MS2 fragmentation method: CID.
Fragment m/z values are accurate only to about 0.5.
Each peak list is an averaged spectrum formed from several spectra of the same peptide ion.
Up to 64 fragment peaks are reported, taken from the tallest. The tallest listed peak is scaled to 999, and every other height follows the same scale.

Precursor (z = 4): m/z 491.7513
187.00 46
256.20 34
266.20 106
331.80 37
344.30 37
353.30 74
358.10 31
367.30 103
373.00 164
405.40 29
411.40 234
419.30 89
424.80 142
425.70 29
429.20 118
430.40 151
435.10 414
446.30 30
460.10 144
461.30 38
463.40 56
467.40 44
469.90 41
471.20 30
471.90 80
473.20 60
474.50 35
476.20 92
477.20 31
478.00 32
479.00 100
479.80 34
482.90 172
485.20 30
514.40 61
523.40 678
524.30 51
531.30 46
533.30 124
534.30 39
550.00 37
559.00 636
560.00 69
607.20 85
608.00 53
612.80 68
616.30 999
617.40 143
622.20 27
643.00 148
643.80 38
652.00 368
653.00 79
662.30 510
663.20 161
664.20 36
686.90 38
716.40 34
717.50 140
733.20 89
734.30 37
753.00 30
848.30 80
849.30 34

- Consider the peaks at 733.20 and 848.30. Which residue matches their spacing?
  Taking the difference yields 115.10, in agreement with aspartate (D), residue mass 115.03.

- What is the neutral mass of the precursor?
  Computed: 1962.976 Da. Method: (m/z − 1.00728) × 4.

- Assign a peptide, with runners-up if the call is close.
  RVYGGEADAADKAEAANKK
Confidence: near certain, 99%

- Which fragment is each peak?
  616.30 y12++, 523.40 y10++, 559.00 y11++, 662.30 b6+, 435.10 y13+++, 652.00 y13++, 411.40 y12+++, 373.00 y11+++, 663.20 b6+ isotope, 430.40 y8++, 643.00 y13-H2O++, 460.10 y4+ or b9++, 424.80 b8++, 717.50 b14++, 533.30 b5+, 266.20 y5++, 367.30 b7++, 476.20 b4+, 419.30 b3+, 733.20 b7+, 848.30 b8+, 531.30 y5+, 534.30 b5+ isotope, 734.30 b7+ isotope, 256.20 b2+, 849.30 b8+ isotope, 477.20 b4+ isotope, 753.00 b15++